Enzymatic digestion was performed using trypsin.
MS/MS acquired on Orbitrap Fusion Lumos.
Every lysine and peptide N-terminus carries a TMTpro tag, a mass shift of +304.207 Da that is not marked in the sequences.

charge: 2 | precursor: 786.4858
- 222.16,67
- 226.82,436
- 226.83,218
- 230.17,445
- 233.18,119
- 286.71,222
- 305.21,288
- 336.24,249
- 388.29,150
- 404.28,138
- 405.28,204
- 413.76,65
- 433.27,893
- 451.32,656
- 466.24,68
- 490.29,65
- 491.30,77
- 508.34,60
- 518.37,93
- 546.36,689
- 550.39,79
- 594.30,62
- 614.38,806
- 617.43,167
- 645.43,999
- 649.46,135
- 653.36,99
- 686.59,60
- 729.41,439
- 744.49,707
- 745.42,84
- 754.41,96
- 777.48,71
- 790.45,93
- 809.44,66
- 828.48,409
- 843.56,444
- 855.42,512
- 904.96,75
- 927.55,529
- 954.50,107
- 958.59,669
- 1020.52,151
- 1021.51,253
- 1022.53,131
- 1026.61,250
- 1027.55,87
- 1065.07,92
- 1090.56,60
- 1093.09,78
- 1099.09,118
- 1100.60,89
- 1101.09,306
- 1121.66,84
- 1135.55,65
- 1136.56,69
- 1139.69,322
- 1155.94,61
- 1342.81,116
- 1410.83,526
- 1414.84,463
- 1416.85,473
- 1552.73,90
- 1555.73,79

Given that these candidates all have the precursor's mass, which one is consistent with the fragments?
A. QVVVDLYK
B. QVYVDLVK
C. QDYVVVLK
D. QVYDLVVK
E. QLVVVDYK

Candidate E. How many b and y ions does each candidate match? 6 for A, 5 for B, 4 for C, 6 for D and 14 for E.

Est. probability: 0.99
Peak identities: 305.21 tag ion; 405.28 a(1); 433.27 b(1); 451.32 y(1); 518.37 a(2); 546.36 b(2); 614.38 y(2); 617.43 a(3); 645.43 b(3); 729.41 y(3); 744.49 b(4); 777.48 prec-H2O^2; 828.48 y(4); 843.56 b(5); 927.55 y(5); 958.59 b(6); 1026.61 y(6); 1121.66 b(7); 1139.69 y(7)